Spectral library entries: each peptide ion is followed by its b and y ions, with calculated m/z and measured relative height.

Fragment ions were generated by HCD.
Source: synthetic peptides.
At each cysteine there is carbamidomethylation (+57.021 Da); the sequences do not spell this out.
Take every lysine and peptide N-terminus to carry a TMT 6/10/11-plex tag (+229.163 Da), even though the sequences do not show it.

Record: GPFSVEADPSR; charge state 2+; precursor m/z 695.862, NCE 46
* [175.119, 64] y1
* [262.151, 7] y2
* [287.192, 21] b1
* [359.204, 100] y3
* [384.244, 3] b2
* [531.313, 12] b3
* [545.268, 2] y5
* [618.345, 23] b4
* [717.413, 7] b5
* [846.456, 6] b6
* [917.493, 1] b7
* [1032.520, 2] b8

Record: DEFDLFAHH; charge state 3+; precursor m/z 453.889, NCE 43
* [156.077, 78] y1
* [293.136, 10] y2
* [345.197, 60] b1
* [364.173, 11] y3
* [474.240, 100] b2
* [511.241, 8] y4
* [621.308, 24] b3
* [624.325, 1] y5
* [736.335, 83] b4
* [849.419, 2] b5

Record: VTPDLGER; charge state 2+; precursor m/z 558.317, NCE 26
* [175.119, 13] y1
* [329.239, 9] b1
* [430.286, 7] b2
* [474.267, 100] y4
* [642.366, 92] b4
* [686.347, 4] y6
* [755.450, 5] b5
* [787.394, 8] y7
* [812.472, 3] b6
* [941.514, 10] b7